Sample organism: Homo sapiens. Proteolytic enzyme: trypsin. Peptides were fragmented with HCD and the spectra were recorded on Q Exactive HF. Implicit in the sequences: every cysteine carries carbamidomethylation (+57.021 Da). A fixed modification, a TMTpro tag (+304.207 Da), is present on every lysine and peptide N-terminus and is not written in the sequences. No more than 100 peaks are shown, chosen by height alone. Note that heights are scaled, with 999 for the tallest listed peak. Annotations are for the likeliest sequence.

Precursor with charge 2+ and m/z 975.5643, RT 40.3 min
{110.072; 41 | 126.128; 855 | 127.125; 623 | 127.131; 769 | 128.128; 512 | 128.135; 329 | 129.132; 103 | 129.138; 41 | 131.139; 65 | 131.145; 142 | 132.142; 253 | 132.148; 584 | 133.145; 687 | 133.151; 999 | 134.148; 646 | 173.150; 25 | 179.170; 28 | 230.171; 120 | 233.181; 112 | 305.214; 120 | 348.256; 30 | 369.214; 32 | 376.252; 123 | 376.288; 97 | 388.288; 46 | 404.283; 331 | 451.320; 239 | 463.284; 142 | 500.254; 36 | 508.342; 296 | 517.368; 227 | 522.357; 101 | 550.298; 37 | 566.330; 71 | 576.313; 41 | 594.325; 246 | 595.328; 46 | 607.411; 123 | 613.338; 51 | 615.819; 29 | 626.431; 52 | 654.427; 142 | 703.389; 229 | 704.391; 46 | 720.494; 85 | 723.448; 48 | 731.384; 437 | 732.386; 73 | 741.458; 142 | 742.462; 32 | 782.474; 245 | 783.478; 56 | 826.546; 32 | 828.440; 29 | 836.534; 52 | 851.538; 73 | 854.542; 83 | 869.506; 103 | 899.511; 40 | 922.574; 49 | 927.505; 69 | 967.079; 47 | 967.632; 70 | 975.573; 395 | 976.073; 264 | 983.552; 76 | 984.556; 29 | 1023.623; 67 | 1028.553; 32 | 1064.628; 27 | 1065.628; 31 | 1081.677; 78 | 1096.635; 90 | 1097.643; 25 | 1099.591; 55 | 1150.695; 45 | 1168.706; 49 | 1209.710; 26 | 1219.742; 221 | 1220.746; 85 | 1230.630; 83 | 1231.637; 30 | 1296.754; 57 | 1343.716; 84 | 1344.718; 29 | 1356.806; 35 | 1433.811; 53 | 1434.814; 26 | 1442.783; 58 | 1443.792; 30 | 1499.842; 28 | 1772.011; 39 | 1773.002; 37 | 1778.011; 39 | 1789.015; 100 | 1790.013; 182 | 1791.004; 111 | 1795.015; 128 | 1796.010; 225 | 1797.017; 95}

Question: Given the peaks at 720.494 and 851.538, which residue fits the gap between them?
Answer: The distance between the peaks is 131.044, which fits the residue mass of methionine (M), 131.040.

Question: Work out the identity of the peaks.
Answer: 451.320 [y1 +K], 508.342 [y2 +G], 607.411 [y3 +V], 720.494 [y4 +L], 851.538 [y5 +M], 922.574 [y6 +A], 1023.623 [y7 +T], 1219.742 [y9 +PV], 1356.806 [y10 +H], 376.252 [b1 +A], 463.284 [b2 +S], 594.325 [b3 +M], 731.384 [b4 +H], 828.440 [b5 +P], 927.505 [b6 +V], 1028.553 [b7 +T], 1099.591 [b8 +A], 550.298 [b8²⁺], 1230.630 [b9 +M], 615.819 [b9²⁺], 1343.716 [b10 +L], 1442.783 [b11 +V], 576.313 [b3-H2O], 348.256 [a1], 566.330 [a3], 703.389 [a4], 899.511 [a6], 369.214 [int(PVTA)], 500.254 [int(PVTAM)], 613.338 [int(PVTAML)], 110.072 [immonium H], 305.214 [whole tag], 126.128 [tag reporter], 127.125 [tag reporter], 127.131 [tag reporter], 128.128 [tag reporter], 128.135 [tag reporter], 129.132 [tag reporter], 129.138 [tag reporter], 131.139 [tag reporter], 131.145 [tag reporter], 132.142 [tag reporter], 132.148 [tag reporter], 133.145 [tag reporter], 133.151 [tag reporter], 134.148 [tag reporter], 595.328 [b3 M+1], 704.391 [a4 M+1], 732.386 [b4 M+1], 1220.746 [y9 M+1], 1231.637 [b9 M+1], 1344.718 [b10 M+1], 1443.792 [b11 M+1]

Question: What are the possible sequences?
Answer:
- ASMHPVTAMLVGK (almost certain)
Likely co-fragmented peptide: VIHSILNSPYAK (2+), giving 517.368 [b2], 522.357 [y2], 654.427 [b3], 741.458 [b4], 782.474 [y4], 854.542 [b5], 869.506 [y5], 967.632 [b6], 983.552 [y6], 1081.677 [b7], 1096.635 [y7], 1168.706 [b8], 1209.710 [y8], 1296.754 [y9], 1433.811 [y10]